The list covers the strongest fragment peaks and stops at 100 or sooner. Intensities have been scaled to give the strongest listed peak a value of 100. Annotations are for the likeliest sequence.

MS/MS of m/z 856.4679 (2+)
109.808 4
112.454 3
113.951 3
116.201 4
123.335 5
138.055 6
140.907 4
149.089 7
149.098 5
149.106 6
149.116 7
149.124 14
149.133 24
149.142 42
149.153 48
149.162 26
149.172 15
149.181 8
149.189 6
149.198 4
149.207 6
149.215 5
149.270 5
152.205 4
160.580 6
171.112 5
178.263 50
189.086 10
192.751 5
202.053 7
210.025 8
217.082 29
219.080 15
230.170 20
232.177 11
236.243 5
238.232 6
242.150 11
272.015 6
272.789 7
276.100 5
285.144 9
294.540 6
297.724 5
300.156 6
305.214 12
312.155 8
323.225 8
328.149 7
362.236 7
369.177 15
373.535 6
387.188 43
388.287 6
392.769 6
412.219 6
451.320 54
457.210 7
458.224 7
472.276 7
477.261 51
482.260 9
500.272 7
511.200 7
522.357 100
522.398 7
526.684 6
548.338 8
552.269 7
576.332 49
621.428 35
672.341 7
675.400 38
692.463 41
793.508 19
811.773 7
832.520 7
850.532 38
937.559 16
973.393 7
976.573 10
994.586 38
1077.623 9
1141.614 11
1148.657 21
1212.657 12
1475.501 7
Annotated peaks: {"451.320": "y1 +K[TMTpro]", "522.357": "y2 +A", "621.428": "y3 +V", "692.463": "y4 +A", "793.508": "y5 +T", "850.532": "y6 +G", "937.559": "y7 +S", "994.586": "y8 +G", "1141.614": "y9 +M[Oxidation]", "1212.657": "y10 +A", "217.082": "b2 +SE", "387.188": "b4 +IG", "500.272": "b5 +I", "832.520": "y6-H2O", "976.573": "y8-H2O", "1077.623": "y9-CH4SO", "1148.657": "y10-CH4SO", "312.155": "b3-H2O", "369.177": "b4-H2O", "482.260": "b5-H2O", "189.086": "a2", "472.276": "a5", "242.150": "int(GIA)", "276.100": "int(AM[Oxidation]G)", "300.156": "int(EIG)", "305.214": "cleaved tag"}
Likeliest peptide: SEIGIAM[Oxidation]GSGTAVAK[TMTpro] [99%]
Formula: C66[13C]7H127N17[15N]2O25S
Error: +3.8 ppm
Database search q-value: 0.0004
Species: Mus musculus

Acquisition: Derived from Mus musculus. Conditions of this sample: material: heart. Proteolytic enzyme: trypsin. Measured on Orbitrap Fusion Lumos (HCD).